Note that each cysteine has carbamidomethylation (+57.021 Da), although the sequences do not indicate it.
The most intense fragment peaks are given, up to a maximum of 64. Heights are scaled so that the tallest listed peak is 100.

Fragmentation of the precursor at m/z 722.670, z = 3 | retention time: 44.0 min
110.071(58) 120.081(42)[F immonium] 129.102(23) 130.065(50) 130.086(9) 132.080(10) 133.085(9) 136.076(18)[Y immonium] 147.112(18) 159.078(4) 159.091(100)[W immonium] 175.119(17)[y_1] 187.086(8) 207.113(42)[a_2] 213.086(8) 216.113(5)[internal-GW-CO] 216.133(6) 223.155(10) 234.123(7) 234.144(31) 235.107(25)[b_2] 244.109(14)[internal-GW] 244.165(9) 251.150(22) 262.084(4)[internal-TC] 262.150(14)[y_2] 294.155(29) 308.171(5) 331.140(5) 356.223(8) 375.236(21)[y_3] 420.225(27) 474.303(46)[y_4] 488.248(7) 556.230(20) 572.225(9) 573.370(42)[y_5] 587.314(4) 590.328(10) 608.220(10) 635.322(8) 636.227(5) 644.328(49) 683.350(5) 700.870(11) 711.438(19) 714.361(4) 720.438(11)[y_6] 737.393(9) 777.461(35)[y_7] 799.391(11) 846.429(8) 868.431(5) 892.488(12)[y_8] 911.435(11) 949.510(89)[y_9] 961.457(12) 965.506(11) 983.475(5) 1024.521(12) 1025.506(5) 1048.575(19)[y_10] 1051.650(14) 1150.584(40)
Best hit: SFETCSYGWVGDGFVVISR (0.99)
From protein: Lymphatic vessel endothelial hyaluronic acid receptor 1 (LYVE1, Q9Y5Y7)
Measured neutral mass: 2164.988 Da
Residues whose order the peaks leave open: S1-F2, E3-W9

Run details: The analysed material came from Homo sapiens. Experimental condition: material: urine; clinical group: healthy; extract: protein fraction (ultrafiltration retentate, digested); fraction: fraction 3-5; method: LC-MS/MS, Q Exactive. How were the ions fragmented? By HCD.